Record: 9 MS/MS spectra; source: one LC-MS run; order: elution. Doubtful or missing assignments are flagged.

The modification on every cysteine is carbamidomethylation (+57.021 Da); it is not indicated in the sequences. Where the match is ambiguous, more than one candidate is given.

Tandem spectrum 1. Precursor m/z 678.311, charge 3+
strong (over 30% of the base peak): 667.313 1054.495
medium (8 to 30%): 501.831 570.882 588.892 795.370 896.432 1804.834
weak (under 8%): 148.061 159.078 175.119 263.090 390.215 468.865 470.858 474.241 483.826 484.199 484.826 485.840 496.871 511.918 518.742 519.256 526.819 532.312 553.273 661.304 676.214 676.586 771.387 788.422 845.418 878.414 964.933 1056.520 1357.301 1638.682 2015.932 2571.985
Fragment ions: -
Proposed sequence: none found

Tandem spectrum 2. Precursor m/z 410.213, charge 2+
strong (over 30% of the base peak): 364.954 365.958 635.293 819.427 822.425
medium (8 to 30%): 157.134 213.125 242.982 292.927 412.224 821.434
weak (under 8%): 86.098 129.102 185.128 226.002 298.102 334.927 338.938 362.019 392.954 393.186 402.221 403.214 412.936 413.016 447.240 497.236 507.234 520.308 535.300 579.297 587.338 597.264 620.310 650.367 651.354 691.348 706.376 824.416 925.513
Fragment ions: -
Proposed sequence: unassigned

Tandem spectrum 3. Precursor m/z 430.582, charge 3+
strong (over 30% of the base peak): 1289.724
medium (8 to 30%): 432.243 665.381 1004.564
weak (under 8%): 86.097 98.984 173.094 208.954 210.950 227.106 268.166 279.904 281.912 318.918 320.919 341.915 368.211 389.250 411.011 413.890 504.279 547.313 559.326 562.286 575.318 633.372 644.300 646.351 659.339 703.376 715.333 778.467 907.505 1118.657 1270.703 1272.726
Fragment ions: y8 = 1004.564, y9 2+ +L = 559.326, b2 +AT = 173.094, b3-H2O = 268.166, p = 1289.724, Imm-L/I = 86.097
Proposed sequence: ATLRSLSWSLR - very low, 30%; alternatively ATLKSAQSTARR - very low, 5%

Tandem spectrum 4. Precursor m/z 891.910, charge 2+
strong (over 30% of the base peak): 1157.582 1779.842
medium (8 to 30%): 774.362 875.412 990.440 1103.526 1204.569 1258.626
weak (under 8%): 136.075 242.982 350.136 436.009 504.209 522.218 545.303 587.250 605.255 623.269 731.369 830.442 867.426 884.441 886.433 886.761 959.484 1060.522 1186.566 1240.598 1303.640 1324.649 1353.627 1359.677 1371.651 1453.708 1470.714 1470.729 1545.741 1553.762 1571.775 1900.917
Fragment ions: -
Proposed sequence: no peptide assigned

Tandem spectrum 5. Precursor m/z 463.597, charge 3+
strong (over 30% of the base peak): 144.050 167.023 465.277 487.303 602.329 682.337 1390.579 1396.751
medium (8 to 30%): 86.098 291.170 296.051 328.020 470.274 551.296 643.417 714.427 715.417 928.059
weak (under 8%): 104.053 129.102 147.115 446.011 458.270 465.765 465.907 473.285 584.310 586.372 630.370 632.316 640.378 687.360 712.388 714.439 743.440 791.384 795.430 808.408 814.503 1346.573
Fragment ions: -
Proposed sequence: not identified

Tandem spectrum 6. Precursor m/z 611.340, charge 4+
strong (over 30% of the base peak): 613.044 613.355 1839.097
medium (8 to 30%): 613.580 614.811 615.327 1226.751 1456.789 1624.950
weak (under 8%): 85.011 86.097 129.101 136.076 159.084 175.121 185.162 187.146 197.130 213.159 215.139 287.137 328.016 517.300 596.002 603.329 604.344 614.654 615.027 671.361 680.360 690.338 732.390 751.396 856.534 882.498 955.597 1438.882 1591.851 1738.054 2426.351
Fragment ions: -
Proposed sequence: unidentified

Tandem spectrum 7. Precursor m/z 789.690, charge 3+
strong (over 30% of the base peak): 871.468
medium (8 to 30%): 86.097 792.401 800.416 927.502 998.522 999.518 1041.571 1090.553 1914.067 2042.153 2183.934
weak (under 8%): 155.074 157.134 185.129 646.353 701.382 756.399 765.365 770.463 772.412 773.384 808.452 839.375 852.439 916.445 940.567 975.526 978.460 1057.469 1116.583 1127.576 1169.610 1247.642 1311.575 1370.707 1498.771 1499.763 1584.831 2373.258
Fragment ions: -
Proposed sequence: no reliable match

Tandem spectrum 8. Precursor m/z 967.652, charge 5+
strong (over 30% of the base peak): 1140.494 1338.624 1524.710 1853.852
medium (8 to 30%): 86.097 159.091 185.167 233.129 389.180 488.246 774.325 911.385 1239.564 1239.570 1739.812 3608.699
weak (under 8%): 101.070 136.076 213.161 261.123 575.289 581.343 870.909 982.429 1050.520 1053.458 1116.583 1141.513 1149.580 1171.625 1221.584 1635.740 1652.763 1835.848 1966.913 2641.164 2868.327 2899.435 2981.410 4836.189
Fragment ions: -
Proposed sequence: no reliable match

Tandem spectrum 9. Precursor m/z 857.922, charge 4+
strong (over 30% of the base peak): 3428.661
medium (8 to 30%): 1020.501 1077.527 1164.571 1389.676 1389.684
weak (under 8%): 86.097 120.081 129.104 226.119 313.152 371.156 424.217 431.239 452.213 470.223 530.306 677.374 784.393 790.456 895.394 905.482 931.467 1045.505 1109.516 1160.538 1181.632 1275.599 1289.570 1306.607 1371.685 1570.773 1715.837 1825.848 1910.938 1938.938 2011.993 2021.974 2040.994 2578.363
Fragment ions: y3 +HFK = 431.239, y4 +V = 530.306, y5 +F = 677.374, y6 +L = 790.456, y7 +D = 905.482, y8 +D = 1020.501, y9 +G = 1077.527, y10 +S = 1164.571, y12 +PQ = 1389.684, y18 = 2011.993, b4 = 371.156, b5 +V = 470.223, b7 +KW = 784.393, b8 +F = 931.467, b9 +N = 1045.505, b10 +D = 1160.538, b11 +E = 1289.570, b16 = 1825.848, b17 +I = 1938.938, y11-NH3 = 1275.599, y12-H2O = 1371.685, b5-H2O = 452.213, b18-H2O = 2021.974, a17 = 1910.938, p = 3428.661, int. PQ = 226.119, int. PQS = 313.152, Imm-L/I = 86.097, Imm-F = 120.081
Proposed sequence: [-17.0265]-QTGTVKWFNDEKGFGFITPQSGDDLFVHFK - high, 99%

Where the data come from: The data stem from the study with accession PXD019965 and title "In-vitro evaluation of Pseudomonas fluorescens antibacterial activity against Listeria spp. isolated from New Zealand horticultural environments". Sample species: Pseudomonas fluorescens. Cultures grown 24 h in BHI broth, pelleted; whole-cell lysates urea-denatured, cysteines alkylated with iodoacetamide, trypsin digested; nanoLC-MS/MS on TripleTOF 6600 with information-dependent acquisition, ProteinPilot search against UniProt P. fluorescens. Conditions of this sample: material: cells; medium: BHI broth; time: 24 h growth; extract: whole-cell lysate, tryptic digest. The proteins underwent trypsin digestion. The mass spectrometer was TripleTOF 6600.